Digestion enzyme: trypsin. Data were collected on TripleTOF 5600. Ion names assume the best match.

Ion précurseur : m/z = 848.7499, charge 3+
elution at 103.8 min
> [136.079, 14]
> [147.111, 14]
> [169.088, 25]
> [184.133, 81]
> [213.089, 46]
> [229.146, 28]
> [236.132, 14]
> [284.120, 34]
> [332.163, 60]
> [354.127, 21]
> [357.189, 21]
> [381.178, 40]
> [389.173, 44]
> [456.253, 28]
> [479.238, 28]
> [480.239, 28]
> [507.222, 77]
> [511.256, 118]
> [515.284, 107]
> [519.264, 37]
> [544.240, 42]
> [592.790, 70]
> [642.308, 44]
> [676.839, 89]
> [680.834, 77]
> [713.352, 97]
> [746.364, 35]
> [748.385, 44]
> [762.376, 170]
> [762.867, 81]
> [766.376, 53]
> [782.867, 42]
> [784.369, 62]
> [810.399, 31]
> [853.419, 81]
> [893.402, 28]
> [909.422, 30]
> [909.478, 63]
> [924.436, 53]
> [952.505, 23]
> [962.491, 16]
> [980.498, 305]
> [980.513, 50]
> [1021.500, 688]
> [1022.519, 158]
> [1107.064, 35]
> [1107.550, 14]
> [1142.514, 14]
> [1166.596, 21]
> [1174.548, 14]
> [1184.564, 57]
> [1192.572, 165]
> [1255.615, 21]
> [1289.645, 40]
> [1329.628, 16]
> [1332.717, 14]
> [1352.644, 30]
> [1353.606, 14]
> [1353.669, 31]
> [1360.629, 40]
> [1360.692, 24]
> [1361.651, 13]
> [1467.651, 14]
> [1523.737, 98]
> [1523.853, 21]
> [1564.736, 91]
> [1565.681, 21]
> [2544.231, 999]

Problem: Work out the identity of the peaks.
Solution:
mz,ion
147.111,y1
213.089,internal PD
332.163,internal PAY
381.178,internal APDP
389.173,b4
511.256,y11^2
515.284,y5
544.240,internal PDPAY
592.790,y12^2
642.308,b7
676.839,y14^2
680.834,b15^2
713.352,b8
748.385,y8-H2O
762.376,b16^2
766.376,y8
782.867,y16^2
810.399,b9
853.419,y9
909.422,b20-H2O^2
909.478,b10
924.436,y10
962.491,b11-H2O
980.498,y21^2
980.513,b11
1021.500,y11
1107.064,y24^2
1166.596,y25-H2O^2
1184.564,y12
1192.572,b13
1255.615,y13
1289.645,b14
1352.644,y14
1360.692,b15
1523.737,b16
1564.736,y16
2544.231,prec

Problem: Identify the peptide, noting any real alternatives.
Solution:
#1 GHHGPVGAPVAPDPAYPASGGHPAAEK | 0.99

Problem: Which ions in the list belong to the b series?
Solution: b4, b7, b8, b9, b10, b11, b13, b14, b15 and b16.

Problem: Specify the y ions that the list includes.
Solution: y1, y5, y8, y9, y10, y11, y12, y13, y14, y16, y21 and y24.